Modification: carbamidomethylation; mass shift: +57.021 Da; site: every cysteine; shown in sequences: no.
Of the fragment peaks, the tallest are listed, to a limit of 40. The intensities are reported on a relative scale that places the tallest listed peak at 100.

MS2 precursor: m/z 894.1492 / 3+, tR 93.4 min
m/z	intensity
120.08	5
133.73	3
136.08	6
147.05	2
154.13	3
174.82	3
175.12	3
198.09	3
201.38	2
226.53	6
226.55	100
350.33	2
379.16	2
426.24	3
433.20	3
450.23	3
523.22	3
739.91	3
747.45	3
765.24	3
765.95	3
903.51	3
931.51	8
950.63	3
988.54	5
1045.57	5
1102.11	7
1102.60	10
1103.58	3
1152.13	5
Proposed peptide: GSAYVIDIGSSTASVTPVIDGFVLRR
P(correct): 0.60
Annotated peaks:
m/z 120.08: imm. F
m/z 136.08: imm. Y
m/z 175.12: y1
m/z 198.09: b3-H2O
m/z 379.16: b4
m/z 931.51: y18^2
m/z 1045.57: y20^2
m/z 1102.11: y21^2

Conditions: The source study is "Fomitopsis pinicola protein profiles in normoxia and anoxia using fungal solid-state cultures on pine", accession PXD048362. The material is from Fomitopsis pinicola. Cleaved with trypsin. Acquired on Orbitrap Exploris 480.